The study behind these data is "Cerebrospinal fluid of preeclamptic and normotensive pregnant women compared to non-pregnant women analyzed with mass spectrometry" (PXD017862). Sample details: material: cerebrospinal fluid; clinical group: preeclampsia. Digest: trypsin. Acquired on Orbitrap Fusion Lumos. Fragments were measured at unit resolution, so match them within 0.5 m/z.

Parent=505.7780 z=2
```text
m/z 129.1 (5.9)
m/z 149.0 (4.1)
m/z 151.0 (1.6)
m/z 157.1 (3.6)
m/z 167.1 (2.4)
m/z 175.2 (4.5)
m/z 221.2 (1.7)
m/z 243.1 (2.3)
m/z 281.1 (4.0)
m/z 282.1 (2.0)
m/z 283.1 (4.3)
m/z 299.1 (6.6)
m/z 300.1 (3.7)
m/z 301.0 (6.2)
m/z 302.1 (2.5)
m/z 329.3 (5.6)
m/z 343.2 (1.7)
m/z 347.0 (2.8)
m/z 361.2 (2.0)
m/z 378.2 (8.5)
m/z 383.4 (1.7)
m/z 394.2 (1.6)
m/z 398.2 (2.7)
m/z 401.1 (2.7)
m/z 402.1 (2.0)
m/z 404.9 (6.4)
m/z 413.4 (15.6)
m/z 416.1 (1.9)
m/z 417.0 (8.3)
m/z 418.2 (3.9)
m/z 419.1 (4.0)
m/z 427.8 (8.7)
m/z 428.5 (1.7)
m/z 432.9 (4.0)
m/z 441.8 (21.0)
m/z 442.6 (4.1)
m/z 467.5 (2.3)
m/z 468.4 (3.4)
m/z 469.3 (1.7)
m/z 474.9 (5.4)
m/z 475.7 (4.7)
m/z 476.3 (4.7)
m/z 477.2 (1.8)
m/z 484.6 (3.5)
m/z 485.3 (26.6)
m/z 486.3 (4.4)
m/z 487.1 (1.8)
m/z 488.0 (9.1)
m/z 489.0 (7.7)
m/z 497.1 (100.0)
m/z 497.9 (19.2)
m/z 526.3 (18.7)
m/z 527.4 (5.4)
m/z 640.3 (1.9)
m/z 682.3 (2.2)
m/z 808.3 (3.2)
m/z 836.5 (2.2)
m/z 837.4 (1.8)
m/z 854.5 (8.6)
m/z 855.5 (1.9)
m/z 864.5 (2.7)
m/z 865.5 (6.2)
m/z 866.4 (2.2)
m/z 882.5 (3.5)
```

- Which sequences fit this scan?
  1. KGPAGDRGPR | 99%

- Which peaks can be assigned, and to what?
  y1 175.2
y3 329.3
y4 485.3
y8^2 413.4
y9 882.5
y9^2 441.8
b6 526.3
b7 682.3
b9 836.5
y1-H2O 157.1
y4-NH3 468.4
y9-H2O 864.5
y9-NH3 865.5
prec-H2O^2 497.1
y4 13C 486.3
b6 13C 527.4
y9-NH3 13C 866.4